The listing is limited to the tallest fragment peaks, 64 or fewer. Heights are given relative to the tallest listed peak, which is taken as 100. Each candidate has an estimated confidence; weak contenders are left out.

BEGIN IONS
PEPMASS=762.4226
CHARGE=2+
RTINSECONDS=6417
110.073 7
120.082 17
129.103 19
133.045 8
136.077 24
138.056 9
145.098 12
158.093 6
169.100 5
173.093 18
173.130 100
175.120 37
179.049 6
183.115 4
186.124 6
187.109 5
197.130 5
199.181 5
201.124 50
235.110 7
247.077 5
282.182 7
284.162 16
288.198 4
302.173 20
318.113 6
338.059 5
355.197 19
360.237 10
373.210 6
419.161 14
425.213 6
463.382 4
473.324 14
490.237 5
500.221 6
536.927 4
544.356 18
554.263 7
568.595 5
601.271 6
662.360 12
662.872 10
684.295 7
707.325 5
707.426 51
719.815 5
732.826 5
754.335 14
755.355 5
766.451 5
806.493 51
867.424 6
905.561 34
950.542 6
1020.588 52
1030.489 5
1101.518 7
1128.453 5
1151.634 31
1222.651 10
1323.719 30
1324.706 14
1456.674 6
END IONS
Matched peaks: {"Imm-Y": 136.077, "int. TA-CO": 145.098, "y1-NH3": 158.093, "int. TA": 173.093, "a2": 173.130, "y1": 175.120, "b2-H2O": 183.115, "b2": 201.124, "int. YA": 235.110, "int. MD": 247.077, "b3-H2O": 284.162, "b3": 302.173, "int. AMD": 318.113, "b4-H2O": 355.197, "y2": 360.237, "b4": 373.210, "int. TAMD": 419.161, "y3": 473.324, "y4": 544.356, "b6-H2O": 601.271, "y11²⁺": 662.360, "y5": 707.426, "y6": 806.493, "y7": 905.561, "y8": 1020.588, "y9": 1151.634, "y11": 1323.719}
Proposed peptide: TVTAMDVVYALK(+57.02)R
Match probability: 0.90
Modified residues: carbamidomethylation on K12; Elemental formula: C67H114N18O20S; Monoisotopic mass: 1522.8177 Da; Error: +8.5 ppm; Matched intensity: 72%; Order not fixed by the main ion series: T1-V2

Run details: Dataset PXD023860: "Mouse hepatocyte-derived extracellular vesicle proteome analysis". Material from Mus musculus was analysed. The sample: strain: AML12; material: extracellular vesicles from hepatocyte conditioned medium; genotype: wild type; medium: serum-free medium; time: 48 h conditioning; extract: ultracentrifugation EV pellet. The digest was prepared with trypsin. Acquisition instrument: Q Exactive.